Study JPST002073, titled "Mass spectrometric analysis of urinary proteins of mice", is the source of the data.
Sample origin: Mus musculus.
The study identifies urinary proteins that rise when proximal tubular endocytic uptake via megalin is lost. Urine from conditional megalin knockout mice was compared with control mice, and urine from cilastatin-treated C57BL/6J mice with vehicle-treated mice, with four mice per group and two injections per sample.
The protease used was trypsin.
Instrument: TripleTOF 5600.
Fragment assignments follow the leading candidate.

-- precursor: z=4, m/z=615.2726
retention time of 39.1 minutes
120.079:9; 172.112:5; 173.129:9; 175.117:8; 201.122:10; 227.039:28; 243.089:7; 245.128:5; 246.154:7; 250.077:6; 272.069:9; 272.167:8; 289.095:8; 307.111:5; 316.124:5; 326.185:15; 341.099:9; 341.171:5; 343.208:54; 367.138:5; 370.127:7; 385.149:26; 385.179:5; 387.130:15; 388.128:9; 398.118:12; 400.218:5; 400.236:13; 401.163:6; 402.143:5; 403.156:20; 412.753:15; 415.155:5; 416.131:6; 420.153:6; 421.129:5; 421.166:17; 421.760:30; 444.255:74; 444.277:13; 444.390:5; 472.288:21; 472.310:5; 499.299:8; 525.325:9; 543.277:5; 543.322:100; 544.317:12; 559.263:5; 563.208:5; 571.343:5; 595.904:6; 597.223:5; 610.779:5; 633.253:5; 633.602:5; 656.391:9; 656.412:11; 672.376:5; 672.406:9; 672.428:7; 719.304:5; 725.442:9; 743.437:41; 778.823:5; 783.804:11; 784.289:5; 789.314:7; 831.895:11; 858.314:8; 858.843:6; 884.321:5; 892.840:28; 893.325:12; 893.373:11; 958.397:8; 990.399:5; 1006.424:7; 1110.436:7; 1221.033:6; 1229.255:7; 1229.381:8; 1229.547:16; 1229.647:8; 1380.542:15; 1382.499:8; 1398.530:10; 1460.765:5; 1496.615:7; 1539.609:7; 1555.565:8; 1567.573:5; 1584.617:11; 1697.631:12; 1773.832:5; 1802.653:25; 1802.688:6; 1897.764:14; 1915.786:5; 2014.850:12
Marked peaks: 175.117 (y1 +R), 246.154 (y2 +A), 343.208 (y3 +P), 444.255 (y4 +T), 543.322 (y5 +V), 272.167 (y5 2+), 656.412 (y6 +I), 743.437 (y7 +S), 831.895 (y14 2+), 289.095 (b2 +QC[Carbamidomethyl]), 1398.530 (b12), 1584.617 (b13 +W), 858.314 (b14 2+ +M), 1802.688 (b15 +S), 1915.786 (b16 +I), 958.397 (b16 2+), 2014.850 (b17 +V), 326.185 (y3-NH3), 725.442 (y7-H2O), 1773.832 (y15-H2O), 272.069 (b2-NH3), 416.131 (b4-NH3), 633.253 (b11-H2O 2+), 1567.573 (b13-NH3), 783.804 (b13-H2O 2+), 784.289 (b13-NH3 2+), 1697.631 (b14-H2O), 892.840 (b15-H2O 2+), 893.325 (b15-NH3 2+), 1897.764 (b16-H2O), 610.779 (parent-H2O 4+), 1229.547 (parent 2+), 173.129 (SI-CO internal), 201.122 (SI internal), 120.079 (imm F)
Suggested sequence: QC[Carbamidomethyl]SGFSESDERDWMSIVTPAR (99%)
Explained intensity: 49%
Backbone bonds with an ion: 11 of 20
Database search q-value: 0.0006
Protein: Uromodulin (Umod, Q91X17)
Organism: Mus musculus
Residues whose order the peaks leave open: Q1-C2, S3-E7, S8-D12